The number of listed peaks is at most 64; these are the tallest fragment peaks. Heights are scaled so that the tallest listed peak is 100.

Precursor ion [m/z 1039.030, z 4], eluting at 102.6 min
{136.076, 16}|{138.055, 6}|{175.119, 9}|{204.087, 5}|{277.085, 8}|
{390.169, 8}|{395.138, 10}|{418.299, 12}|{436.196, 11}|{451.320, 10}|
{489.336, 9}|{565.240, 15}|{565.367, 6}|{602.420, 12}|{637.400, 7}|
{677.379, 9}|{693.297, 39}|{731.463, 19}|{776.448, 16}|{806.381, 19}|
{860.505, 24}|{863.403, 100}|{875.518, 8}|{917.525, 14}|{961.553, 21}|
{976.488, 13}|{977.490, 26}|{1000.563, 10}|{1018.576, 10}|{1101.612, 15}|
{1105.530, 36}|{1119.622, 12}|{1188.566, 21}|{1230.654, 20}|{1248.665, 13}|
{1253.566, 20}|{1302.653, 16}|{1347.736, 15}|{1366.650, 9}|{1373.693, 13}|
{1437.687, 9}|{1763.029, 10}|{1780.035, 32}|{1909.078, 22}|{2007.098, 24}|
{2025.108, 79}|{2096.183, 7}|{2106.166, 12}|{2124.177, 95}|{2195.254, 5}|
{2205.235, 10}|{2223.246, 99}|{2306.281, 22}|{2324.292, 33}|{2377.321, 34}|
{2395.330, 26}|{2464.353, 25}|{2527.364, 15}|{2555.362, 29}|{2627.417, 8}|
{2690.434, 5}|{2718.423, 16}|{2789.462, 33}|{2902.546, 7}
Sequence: [+304.2071]-LALEETGTEVK[+304.2071]EDVVTAC[+57.0215]YALM[+15.9949]ELGIQEC[+57.0215]TR (99%)
PTMs: a TMTpro tag on the N-terminus, a TMTpro tag on K11, carbamidomethylation on C18, oxidation on M22 and carbamidomethylation on C29
Monoisotopic mass: 4152.0926 Da
Intensity explained: 45%
Backbone bonds with an ion: 20 of 30
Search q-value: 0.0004
Taxon: Rattus norvegicus
Precursor neutral mass: 4152.091 Da
Matched peaks: y7 863.403, y5 693.297, y9 1105.530, b11 1780.035, b5 860.505, b16-NH3 2306.281, b12 1909.078, y10-CH4SO 1188.566, b6 961.553, b9-H2O 1230.654, y6 806.381, b4 731.463, internal VK[+304.2071]ED 776.448, imm Y 136.076, y4 565.240, b10 1347.736, b8-H2O 1101.612, b9 1248.665, y8 976.488, b3 602.420, b1 418.299, b8 1119.622, y3 436.196, b7 1018.576, b7-H2O 1000.563, internal AC[+57.0215]Y 395.138, internal K[+304.2071]ED 677.379, y1 175.119, b2 489.336, internal LM[+15.9949]E 390.169, internal M[+15.9949]E 277.085

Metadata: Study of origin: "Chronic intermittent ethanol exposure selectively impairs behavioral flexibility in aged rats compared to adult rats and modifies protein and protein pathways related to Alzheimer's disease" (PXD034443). The sample analysed here came from Rattus norvegicus. Conditions of this sample: material: hippocampus; time: young adult (8 weeks old at start); tmt mix: ethanol gavage and water gavage rats; fraction: 20. Enzyme: trypsin. Instrument used: Q Exactive HF.